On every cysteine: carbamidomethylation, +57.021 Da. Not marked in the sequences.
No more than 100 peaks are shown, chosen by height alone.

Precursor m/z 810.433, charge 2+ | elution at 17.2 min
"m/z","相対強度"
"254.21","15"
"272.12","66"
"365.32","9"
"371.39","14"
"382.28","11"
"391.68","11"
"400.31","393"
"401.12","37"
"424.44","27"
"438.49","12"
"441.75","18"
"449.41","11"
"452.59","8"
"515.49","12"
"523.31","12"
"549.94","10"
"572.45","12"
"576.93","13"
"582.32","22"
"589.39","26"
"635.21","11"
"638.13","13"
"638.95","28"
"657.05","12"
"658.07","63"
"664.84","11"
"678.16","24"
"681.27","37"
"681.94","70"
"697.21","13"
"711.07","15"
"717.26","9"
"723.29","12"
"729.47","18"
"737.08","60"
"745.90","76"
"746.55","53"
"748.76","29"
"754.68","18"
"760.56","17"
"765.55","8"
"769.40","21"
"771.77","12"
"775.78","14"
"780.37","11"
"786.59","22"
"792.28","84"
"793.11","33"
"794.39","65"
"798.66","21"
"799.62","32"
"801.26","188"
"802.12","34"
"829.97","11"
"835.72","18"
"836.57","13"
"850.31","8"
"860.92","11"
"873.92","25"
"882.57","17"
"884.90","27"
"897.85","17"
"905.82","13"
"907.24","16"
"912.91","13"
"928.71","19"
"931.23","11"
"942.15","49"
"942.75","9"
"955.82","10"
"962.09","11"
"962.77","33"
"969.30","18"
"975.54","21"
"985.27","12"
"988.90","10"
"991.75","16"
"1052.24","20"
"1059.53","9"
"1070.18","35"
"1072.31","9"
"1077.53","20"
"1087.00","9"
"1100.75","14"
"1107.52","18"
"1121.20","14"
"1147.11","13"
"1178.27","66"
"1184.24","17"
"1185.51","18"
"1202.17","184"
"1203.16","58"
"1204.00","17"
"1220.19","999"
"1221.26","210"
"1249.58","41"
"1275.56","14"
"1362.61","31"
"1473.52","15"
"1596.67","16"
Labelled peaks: y3+ +PRK (400.31); y5+ +YD (678.16); y10+ (1178.27); y11+ +A (1249.58); y12+ +L (1362.61); y12++ (681.94); y13++ +K (745.90); b6+ (658.07); b9+ +ANV (942.15); b11+ +YD (1220.19); b11-H2O+ (1202.17); parent-H2O++ (801.26); y3+ iso1 (401.12); b11-H2O+ iso1 (1203.16); b11+ iso1 (1221.26)
Suggested sequence: EKLATDANVYDPRK 99%
Modifications: none | Chemical formula: C70H114N20O24 | Calculated monoisotopic mass: 1618.8315 Da | Share of listed intensity explained: 60% | Taxon: Trichococcus patagoniensis | Order not shown by the fragments: T5-D6, A7-V9, Y10-D11, P12-K14

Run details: Species: Trichococcus patagoniensis. Experimental condition: strain: DSM 18806T; material: cells; treatment: growth at 0 °C; extract: French press lysate, in-gel tryptic digest; fraction: gel slice d. Proteins were digested with trypsin. MS/MS on LTQ Orbitrap, fragmentation by CID. Expect fragment mass errors of up to 0.5 m/z.